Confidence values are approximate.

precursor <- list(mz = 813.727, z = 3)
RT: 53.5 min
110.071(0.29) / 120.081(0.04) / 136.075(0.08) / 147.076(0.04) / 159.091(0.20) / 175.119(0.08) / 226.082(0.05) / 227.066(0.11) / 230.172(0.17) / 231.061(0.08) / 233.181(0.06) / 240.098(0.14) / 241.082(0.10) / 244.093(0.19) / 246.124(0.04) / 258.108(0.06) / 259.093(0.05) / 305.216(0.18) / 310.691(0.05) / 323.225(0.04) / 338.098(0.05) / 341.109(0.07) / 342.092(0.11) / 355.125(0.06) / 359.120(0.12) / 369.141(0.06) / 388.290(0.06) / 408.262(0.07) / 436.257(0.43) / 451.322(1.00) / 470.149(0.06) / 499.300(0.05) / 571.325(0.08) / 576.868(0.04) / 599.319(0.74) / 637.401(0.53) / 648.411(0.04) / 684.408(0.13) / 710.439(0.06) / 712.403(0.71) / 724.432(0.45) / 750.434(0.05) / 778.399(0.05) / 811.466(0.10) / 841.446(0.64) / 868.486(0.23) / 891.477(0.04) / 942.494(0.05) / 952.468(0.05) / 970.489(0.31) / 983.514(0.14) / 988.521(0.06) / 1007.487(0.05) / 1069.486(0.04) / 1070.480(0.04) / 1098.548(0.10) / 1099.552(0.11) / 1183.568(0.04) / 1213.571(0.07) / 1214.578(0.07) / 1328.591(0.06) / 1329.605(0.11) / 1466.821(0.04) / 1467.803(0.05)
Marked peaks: y1 at 451.322; b2 at 599.319; b3 at 712.403; b4 at 841.446; y2 at 637.401; y3 at 724.432; b1 at 436.257; b5 at 970.489; y5 at 868.486; imm W at 159.091; QD internal at 244.093; whole tag at 305.216; EQ-H2O internal at 240.098; y6 at 983.514; a3 at 684.408; QDD internal at 359.120; b6 isotope at 1099.552; EE-H2O internal at 241.082; y4 at 811.466; b6 at 1098.548; a2 at 571.325; imm Y at 136.075; DD internal at 231.061; b7 isotope at 1214.578; b7 at 1213.571; a1 at 408.262; EQ internal at 258.108; b8 at 1328.591; EE internal at 259.093; a5 at 942.494; y2-NH3++ at 310.691
Proposed peptide: [+304.2071]-MYIEEQDDQDGSSWK[+304.2071]
Confidence: 99%
Alternative assignments: none in contention
Chemical formula: C93[13C]14H161N21[15N]4O37S | Theoretical neutral mass: 2438.1557 Da | Bond coverage: 14 of 14 | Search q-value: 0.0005 | Protein's organism: Homo sapiens | Precursor neutral mass: 2438.159 Da | Order not fixed by the main ion series: none

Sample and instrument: Species of origin: Homo sapiens. Sample conditions: material: cells. Digestion protease: trypsin. Fragmented using HCD.